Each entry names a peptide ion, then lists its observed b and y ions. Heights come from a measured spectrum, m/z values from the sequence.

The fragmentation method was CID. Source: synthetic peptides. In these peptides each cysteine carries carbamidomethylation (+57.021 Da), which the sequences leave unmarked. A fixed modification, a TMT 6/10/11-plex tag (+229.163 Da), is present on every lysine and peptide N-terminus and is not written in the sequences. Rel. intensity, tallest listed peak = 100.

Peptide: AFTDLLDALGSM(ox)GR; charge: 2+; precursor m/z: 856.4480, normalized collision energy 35
(301.207, 6) = b1
(448.276, 6) = b2
(549.323, 3) = b3
(664.350, 44) = b4
(707.350, 33) = y7
(777.434, 8) = b5
(822.377, 6) = y8
(890.518, 8) = b6
(935.461, 3) = y9
(1005.545, 69) = b7
(1048.546, 19) = y10
(1076.583, 8) = b8
(1163.573, 100) = y11
(1189.667, 8) = b9
(1246.688, 3) = b10
(1264.620, 3) = y12
(1411.689, 3) = y13

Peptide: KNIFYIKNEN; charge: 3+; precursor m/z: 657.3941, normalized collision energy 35
(294.218, 11) = b1++
(351.239, 21) = b2++
(376.146, 1) = y3
(407.781, 37) = b3++
(481.315, 39) = b4++
(505.279, 6) = y6++
(562.847, 59) = b5++
(587.428, 16) = b1
(619.389, 63) = b6++
(635.356, 100) = y8++
(692.377, 1) = y9++
(701.471, 6) = b2
(733.404, 19) = y4
(798.018, 17) = b7++
(814.555, 7) = b3
(846.488, 14) = y5
(855.039, 3) = b8++
(919.561, 3) = b9++
(961.624, 4) = b4
(1009.552, 13) = y6
(1124.687, 3) = b5
(1156.620, 17) = y7
(1237.771, 4) = b6
(1269.704, 1) = y8

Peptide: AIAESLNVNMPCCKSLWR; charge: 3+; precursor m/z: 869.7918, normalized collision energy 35
(301.207, 35) = b1
(361.198, 7) = y2
(414.291, 37) = b2
(459.790, 7) = y5++
(474.282, 13) = y3
(485.328, 33) = b3
(539.805, 11) = y6++
(561.314, 20) = y4
(614.371, 67) = b4
(619.820, 17) = y7++
(668.347, 100) = y8++
(701.403, 65) = b5
(733.867, 30) = y9++
(790.888, 26) = y10++
(814.487, 52) = b6
(840.423, 89) = y11++
(897.444, 33) = y12++
(918.572, 9) = y5
(928.530, 78) = b7
(953.986, 17) = y13++
(997.502, 65) = y14++
(1024.031, 11) = b14++
(1027.599, 46) = b8
(1062.024, 26) = y15++
(1067.547, 22) = b15++
(1078.603, 13) = y6
(1097.542, 93) = y16++
(1124.089, 17) = b16++
(1141.641, 43) = b9
(1154.084, 70) = y17++
(1217.128, 37) = b17++
(1238.634, 13) = y7
(1272.682, 26) = b10
(1335.686, 98) = y8
(1369.735, 2) = b11
(1466.727, 13) = y9
(1580.770, 30) = y10
(1679.838, 4) = y11
(1793.881, 2) = y12

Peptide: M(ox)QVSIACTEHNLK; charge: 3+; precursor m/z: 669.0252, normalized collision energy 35
(370.734, 54) = y4++
(376.276, 54) = y1
(377.206, 8) = b1
(435.256, 5) = y5++
(485.780, 12) = y6++
(489.360, 61) = y2
(505.264, 7) = b2
(565.795, 3) = y7++
(603.403, 100) = y3
(604.333, 34) = b3
(657.856, 17) = y9++
(691.365, 14) = b4
(701.836, 53) = b10++
(740.462, 54) = y4
(750.906, 7) = y11++
(758.858, 41) = b11++
(804.449, 15) = b5
(815.400, 41) = b12++
(869.504, 17) = y5
(875.486, 25) = b6
(970.552, 8) = y6
(1035.516, 8) = b7
(1130.583, 5) = y7
(1136.564, 7) = b8
(1201.620, 19) = y8
(1265.607, 24) = b9